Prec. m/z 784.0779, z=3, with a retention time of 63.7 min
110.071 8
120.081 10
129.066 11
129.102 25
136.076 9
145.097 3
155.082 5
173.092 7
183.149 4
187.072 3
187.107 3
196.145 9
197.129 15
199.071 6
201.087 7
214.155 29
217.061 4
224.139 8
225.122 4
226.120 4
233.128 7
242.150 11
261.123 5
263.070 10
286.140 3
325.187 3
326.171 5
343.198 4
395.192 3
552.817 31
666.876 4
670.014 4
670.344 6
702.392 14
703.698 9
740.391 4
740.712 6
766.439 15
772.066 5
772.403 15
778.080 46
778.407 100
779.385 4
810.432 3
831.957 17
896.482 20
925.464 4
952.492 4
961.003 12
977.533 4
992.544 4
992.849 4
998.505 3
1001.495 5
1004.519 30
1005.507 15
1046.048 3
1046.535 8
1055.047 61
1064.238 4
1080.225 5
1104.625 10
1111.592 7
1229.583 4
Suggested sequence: QLTSEEMKAIDGLNRNVRYL
Est. probability: 0.99
Mods: none | Elemental formula: C100H168N30O33S | Theoretical neutral mass: 2349.2111 Da | Observed mass: 2349.212 Da | Residues whose order the peaks leave open: I10-D11, G12-L20
Fragment matches:
110.071 8 n/a
120.081 10 n/a
129.066 11 n/a
129.102 25 n/a
136.076 9 immonium Y
145.097 3 n/a
155.082 5 n/a
173.092 7 n/a
183.149 4 n/a
187.072 3 n/a
187.107 3 n/a
196.145 9 n/a
197.129 15 n/a
199.071 6 n/a
201.087 7 n/a
214.155 29 a2
217.061 4 n/a
224.139 8 b2-H2O
225.122 4 b2-NH3
226.120 4 n/a
233.128 7 n/a
242.150 11 b2
261.123 5 n/a
263.070 10 n/a
286.140 3 int IDG
325.187 3 b3-H2O
326.171 5 b3-NH3
343.198 4 b3
395.192 3 n/a
552.817 31 y9++
666.876 4 y11++
670.014 4 y17+++
670.344 6 y17+++ isotope
702.392 14 y12++
703.698 9 y18+++
740.391 4 n/a
740.712 6 n/a
766.439 15 y13++
772.066 5 n/a
772.403 15 n/a
778.080 46 precursor-H2O+++
778.407 100 precursor-NH3+++
779.385 4 n/a
810.432 3 n/a
831.957 17 y14++
896.482 20 y15++
925.464 4 n/a
952.492 4 y16-NH3++
961.003 12 y16++
977.533 4 n/a
992.544 4 n/a
992.849 4 n/a
998.505 3 n/a
1001.495 5 n/a
1004.519 30 y17++
1005.507 15 n/a
1046.048 3 n/a
1046.535 8 y18-NH3++
1055.047 61 y18++
1064.238 4 n/a
1080.225 5 n/a
1104.625 10 y9
1111.592 7 y19++
1229.583 4 b11-NH3

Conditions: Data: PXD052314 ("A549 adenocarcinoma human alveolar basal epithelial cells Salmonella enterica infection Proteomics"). Species in the dataset: Escherichia coli and Homo sapiens. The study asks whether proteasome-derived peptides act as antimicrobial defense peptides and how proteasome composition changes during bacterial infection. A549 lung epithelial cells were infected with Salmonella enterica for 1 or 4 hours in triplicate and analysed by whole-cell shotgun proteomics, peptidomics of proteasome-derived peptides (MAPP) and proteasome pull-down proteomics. Recorded for this sample: strain: A549; material: cells. There was no protease digestion in this experiment. MS2 spectra: HCD, acquired on Orbitrap Exploris 480.